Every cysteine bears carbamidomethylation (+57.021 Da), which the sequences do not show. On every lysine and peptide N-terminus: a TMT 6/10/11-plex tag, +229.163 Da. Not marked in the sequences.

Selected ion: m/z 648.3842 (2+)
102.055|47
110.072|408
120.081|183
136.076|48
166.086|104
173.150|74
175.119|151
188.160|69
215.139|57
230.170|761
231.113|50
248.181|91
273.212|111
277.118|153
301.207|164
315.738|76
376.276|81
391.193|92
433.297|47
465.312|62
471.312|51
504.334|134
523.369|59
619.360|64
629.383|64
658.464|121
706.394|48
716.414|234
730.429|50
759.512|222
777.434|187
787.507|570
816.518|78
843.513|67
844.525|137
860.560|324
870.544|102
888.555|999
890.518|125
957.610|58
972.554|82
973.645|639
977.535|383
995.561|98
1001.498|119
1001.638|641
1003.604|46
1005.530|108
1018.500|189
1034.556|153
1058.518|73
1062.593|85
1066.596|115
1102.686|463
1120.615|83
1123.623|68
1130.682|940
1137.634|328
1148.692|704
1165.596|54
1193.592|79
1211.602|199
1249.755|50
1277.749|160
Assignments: 102.055 [E immonium]; 120.081 [F immonium]; 166.086 [y1]; 230.170 [tag ion]; 273.212 [a1]; 277.118 [y2-H2O]; 301.207 [b1]; 658.464 [b2]; 759.512 [a3]; 787.507 [b3]; 860.560 [a4]; 870.544 [b4-H2O]; 888.555 [b4]; 973.645 [a5]; 995.561 [y6]; 1001.638 [b5]; 1102.686 [a6]; 1130.682 [b6]
First choice: AKETLEF (prob. 0.98)
Calculated mass: 1294.7538 Da
Explained intensity: 54%
Cleavages seen: 6 of 6
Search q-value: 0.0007
Neutral mass: 1294.754 Da
Stretches of unproven order: none

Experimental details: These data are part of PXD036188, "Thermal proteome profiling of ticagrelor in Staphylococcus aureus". This one is from Staphylococcus aureus. Sample details: tmt mix: ticagrelor doses and temperatures (2D thermal proteome profiling). Proteolytic enzyme: trypsin. Data acquired on Q Exactive.